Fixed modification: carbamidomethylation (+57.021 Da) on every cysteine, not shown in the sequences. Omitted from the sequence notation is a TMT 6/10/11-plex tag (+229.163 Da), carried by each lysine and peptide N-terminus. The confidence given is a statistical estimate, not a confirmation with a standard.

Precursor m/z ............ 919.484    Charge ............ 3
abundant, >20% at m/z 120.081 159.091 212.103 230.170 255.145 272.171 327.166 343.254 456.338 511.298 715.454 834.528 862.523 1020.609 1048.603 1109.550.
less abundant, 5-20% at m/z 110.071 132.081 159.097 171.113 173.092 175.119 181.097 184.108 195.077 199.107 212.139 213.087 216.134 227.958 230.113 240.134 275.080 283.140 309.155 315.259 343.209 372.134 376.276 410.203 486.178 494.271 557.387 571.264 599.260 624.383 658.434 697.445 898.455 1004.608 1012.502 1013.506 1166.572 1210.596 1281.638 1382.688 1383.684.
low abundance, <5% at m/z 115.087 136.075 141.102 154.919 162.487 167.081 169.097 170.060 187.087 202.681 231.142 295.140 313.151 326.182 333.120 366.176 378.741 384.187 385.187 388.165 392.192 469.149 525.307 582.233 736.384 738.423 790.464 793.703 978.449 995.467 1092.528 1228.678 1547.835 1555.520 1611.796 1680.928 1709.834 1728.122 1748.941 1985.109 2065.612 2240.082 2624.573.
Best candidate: ILTTGFWPTQTATPNCNIPAAPR
Estimated probability: 0.99
Next best: none in contention
Modifications: only the fixed ones; Elemental formula: C121[13C]4H195N32[15N]O35S; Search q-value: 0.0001; Precursor neutral mass: 2755.430 Da; Order not shown by the fragments: T9-Q10, P19-A20
Peaks accounted for:
- 175.12: y1
- 272.17: y2
- 343.21: y3
- 511.30: y5
- 624.38: y6
- 738.42: y7
- 898.46: y8
- 1012.50: y9
- 1109.55: y10
- 1210.60: y11
- 1281.64: y12
- 1382.69: y13
- 1611.80: y15
- 343.25: b1
- 456.34: b2
- 557.39: b3
- 658.43: b4
- 715.45: b5
- 862.52: b6
- 1048.60: b7
- 255.15: y2-17
- 326.18: y3-17
- 494.27: y5-17
- 995.47: y9-17
- 1092.53: y10-17
- 697.45: b5-18
- 315.26: a1
- 834.53: a6
- 1020.61: a7
- 141.10: PA-28 internal
- 169.10: PA internal
- 171.11: PT-28 internal
- 173.09: TA internal
- 181.10: PT-18 internal
- 184.11: PN-28 internal
- 199.11: PT internal
- 212.10: PN internal
- 230.11: TQ internal
- 240.13: PAA internal
- 275.08: NC internal
- 295.14: TPN-18 internal
- 309.16: PTQ-18 internal
- 313.15: TPN internal
- 327.17: PTQ internal
- 372.13: PNC internal
- 384.19: ATPN internal
- 385.19: WPT internal
- 388.17: CNI internal
- 486.18: PNCN internal
- 599.26: PNCNI internal
- 120.08: imm. F
- 159.09: imm. W
- 230.17: whole tag
- 1383.68: y13 isotope

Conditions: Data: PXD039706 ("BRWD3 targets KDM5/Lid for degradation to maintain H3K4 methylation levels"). Sample species: Drosophila melanogaster. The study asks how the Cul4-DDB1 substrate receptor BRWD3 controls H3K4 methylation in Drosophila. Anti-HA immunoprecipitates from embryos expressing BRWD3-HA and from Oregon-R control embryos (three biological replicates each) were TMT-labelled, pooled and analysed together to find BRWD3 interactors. The digest was prepared with trypsin. Recorded with HCD fragmentation (instrument: Orbitrap Fusion).